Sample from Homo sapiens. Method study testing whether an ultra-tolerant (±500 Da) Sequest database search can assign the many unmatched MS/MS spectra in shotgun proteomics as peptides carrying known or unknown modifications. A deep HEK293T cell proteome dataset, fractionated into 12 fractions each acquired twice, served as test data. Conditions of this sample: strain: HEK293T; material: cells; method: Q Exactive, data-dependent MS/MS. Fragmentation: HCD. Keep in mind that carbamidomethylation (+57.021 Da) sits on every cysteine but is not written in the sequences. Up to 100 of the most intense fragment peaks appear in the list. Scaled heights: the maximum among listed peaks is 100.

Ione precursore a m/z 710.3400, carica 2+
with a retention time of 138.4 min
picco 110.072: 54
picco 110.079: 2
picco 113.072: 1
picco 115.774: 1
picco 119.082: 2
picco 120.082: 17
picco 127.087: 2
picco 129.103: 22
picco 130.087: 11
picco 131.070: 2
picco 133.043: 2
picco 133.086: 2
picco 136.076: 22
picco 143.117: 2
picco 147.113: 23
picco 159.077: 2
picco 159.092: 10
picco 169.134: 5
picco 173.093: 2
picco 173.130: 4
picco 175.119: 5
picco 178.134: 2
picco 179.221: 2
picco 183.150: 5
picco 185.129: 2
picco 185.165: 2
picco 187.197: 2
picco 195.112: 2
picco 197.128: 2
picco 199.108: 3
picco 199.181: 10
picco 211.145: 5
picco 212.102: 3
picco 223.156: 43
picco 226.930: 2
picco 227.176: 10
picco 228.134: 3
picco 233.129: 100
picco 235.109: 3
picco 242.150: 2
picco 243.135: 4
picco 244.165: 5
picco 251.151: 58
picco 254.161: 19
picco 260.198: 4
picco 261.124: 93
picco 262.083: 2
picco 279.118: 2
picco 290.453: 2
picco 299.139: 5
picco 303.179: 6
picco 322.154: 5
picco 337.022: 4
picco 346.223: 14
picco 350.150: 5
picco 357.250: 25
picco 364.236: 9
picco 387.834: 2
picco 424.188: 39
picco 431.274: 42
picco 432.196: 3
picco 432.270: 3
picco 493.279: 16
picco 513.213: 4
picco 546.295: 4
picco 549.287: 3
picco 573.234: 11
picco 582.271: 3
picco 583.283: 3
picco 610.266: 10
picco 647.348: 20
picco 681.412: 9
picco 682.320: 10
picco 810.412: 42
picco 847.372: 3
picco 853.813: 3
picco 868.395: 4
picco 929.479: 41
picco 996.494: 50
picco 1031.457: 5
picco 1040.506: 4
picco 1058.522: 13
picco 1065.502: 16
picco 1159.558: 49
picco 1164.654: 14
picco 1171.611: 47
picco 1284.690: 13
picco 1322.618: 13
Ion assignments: 129.103 is y1-H2O | 130.087 is y1-NH3 | 136.076 is imm. Y | 147.113 is y1 | 159.092 is imm. W | 233.129 is a2 | 261.124 is b2 | 322.154 is internal-YW-CO | 350.150 is internal-YW | 424.188 is b3 | 431.274 is y3 | 513.213 is internal-YYW | 546.295 is y4 | 582.271 is a4 | 610.266 is b4 | 647.348 is y5 | 810.412 is y6 | 996.494 is y7 | 1159.558 is y8 | 1322.618 is y9
Possible identities:
* PYYWYTDQRK (confident, 99%)
Modifications: none | Precursor error: +2.5 ppm | Matched intensity: 49% | Cleavages seen: 8 of 9 | Protein match: Asparagine--tRNA ligase, cytoplasmic (NARS1, O43776) | Species: Homo sapiens | Measured neutral mass: 1418.665 Da | Residues the ladder does not order: Q8-R9